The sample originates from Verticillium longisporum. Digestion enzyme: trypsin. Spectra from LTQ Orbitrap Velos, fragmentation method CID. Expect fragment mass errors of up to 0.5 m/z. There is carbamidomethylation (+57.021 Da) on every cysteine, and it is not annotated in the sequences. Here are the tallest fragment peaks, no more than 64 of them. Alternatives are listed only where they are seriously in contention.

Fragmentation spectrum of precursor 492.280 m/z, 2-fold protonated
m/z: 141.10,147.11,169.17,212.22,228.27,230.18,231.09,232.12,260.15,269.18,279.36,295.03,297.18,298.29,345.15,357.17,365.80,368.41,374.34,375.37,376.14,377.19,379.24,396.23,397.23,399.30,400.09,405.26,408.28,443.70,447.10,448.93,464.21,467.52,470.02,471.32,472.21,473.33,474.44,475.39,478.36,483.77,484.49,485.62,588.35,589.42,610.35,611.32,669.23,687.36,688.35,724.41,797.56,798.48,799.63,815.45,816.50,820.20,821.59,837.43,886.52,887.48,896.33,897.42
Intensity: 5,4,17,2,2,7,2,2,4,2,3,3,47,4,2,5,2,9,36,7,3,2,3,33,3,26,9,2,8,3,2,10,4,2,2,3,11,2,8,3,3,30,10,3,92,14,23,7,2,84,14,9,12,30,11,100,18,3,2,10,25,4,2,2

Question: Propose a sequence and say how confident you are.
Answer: PAQVVDNIK [99%]

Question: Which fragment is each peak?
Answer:
y1 147.11
y2 260.15
y3 374.34
y5 588.35
y6 687.36
y7 815.45
y7^2 408.28
y8 886.52
b2 169.17
b3 297.18
b4 396.23
b6 610.35
b7 724.41
b8 837.43
y3-NH3 357.17
y4-H2O 471.32
y4-NH3 472.21
y7-H2O 797.56
y7-NH3 798.48
y7-H2O^2 399.30
b4-NH3 379.24
b5-NH3 478.36
a2 141.10
a3 269.18
y3 iso1 375.37
b4 iso1 397.23
y4-NH3 iso1 473.33
y5 iso1 589.42
b6 iso1 611.32
y6 iso1 688.35
y7-NH3 iso1 799.63
y7 iso1 816.50
y8 iso1 887.48

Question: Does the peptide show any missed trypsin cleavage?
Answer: Zero.

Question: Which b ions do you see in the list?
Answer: b2, b3, b4, b6, b7 and b8.

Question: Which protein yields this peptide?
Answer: UVI-1 protein (BN1708_005060, A0A0G4MD48), residues 26 to 34.

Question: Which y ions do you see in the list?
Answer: y1, y2, y3, y5, y6, y7 and y8.